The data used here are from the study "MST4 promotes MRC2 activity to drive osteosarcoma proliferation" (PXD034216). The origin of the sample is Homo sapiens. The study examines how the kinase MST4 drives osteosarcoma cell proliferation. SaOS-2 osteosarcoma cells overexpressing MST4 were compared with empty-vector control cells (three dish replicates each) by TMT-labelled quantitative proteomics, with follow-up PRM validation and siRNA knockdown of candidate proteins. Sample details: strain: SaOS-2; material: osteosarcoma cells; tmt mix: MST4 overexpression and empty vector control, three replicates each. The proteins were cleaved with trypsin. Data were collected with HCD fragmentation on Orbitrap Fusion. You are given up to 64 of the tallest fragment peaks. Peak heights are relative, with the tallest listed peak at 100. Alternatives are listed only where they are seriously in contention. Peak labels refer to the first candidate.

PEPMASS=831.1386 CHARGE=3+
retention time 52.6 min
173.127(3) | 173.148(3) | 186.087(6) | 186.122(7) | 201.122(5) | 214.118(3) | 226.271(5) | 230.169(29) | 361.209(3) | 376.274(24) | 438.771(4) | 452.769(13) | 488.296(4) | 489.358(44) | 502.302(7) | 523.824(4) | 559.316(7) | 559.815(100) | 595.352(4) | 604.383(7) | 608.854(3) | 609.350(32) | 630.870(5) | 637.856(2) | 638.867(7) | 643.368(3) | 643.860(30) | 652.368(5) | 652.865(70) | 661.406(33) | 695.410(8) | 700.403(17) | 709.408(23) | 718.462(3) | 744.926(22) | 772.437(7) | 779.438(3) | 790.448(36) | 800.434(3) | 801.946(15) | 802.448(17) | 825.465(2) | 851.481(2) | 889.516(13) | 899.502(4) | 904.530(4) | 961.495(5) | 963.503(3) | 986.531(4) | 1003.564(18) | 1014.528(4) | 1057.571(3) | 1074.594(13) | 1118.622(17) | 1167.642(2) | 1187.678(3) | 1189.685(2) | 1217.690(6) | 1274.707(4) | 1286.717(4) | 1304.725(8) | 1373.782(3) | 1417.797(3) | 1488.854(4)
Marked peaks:
  173.127 internal-SL-CO
  186.087 internal-AN
  186.122 internal-NV-CO
  201.122 internal-SL
  214.118 internal-NV
  230.169 cleaved tag
  361.209 b1
  376.274 y1
  452.769 b4^2
  489.358 y2
  502.302 b5^2
  559.815 b6^2
  604.383 y3
  609.350 b7^2
  637.856 y10^2
  643.860 b8-H2O^2
  652.865 b8^2
  661.406 y4
  700.403 b9-H2O^2
  709.408 b9^2
  718.462 b2
  744.926 b10^2
  772.437 y5-H2O
  790.448 y5
  801.946 b11^2
  802.448 b11^2 M+1
  825.465 parent-NH3^3
  851.481 b12^2
  889.516 y6
  904.530 b4
  986.531 y7-NH3
  1003.564 y7
  1057.571 y8-NH3
  1074.594 y8
  1118.622 b6
  1187.678 y9
  1217.690 b7
  1274.707 y10
  1286.717 b8-H2O
  1304.725 b8
  1373.782 y11
  1417.797 b9
  1488.854 b10
First choice: [TMT6plex]-MK[TMT6plex]GEVDVSLANVEGDLK[TMT6plex] (prob. 0.99)
Matched intensity: 88% | Bond coverage: 15 of 16 | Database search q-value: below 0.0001 | From protein: Neuroblast differentiation-associated protein AHNAK (AHNAK, Q09666) | Position in protein: 3233-3249 | Species: Homo sapiens